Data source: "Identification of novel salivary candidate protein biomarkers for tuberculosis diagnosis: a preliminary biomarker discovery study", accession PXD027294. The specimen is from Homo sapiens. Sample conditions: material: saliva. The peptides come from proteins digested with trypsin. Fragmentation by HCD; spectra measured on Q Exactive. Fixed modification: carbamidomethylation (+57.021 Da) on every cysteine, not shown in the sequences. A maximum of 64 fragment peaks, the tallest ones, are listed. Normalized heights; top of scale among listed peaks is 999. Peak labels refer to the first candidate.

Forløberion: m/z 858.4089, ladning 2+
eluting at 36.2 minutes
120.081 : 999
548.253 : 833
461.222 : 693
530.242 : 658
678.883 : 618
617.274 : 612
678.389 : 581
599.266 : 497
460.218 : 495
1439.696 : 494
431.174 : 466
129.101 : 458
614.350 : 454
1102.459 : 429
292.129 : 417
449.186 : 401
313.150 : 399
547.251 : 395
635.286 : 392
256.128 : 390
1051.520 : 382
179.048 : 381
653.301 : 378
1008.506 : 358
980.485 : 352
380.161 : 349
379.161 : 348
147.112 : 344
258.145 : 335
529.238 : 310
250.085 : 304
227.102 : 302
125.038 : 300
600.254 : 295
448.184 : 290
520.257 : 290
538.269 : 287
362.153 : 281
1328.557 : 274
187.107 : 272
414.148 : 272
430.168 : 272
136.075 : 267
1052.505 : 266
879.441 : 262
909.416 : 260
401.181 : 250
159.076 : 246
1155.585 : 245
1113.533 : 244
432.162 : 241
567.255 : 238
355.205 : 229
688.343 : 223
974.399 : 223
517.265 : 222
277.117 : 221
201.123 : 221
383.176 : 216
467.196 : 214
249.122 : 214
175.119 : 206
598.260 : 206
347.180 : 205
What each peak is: y1 147.112, y5 614.350, y8 1008.506, y9 1155.585, b8 974.399, b9 1102.459, b10^2 600.254, b11 1328.557, y1-18 129.101, y2-17 258.145, a2 201.123, imm. F 120.081
Top candidate: LDTCAFHEQPELQK (99%)
Elemental formula: C74H114N20O25S
Monoisotopic mass: 1714.7985 Da
Precursor error: +2.8 ppm
Intensity explained: 20%
Bond coverage: 7 of 13
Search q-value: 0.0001
Precursor neutral mass: 1714.803 Da
Order not fixed by the main ion series: L1-A5, H7-E8, L12-Q13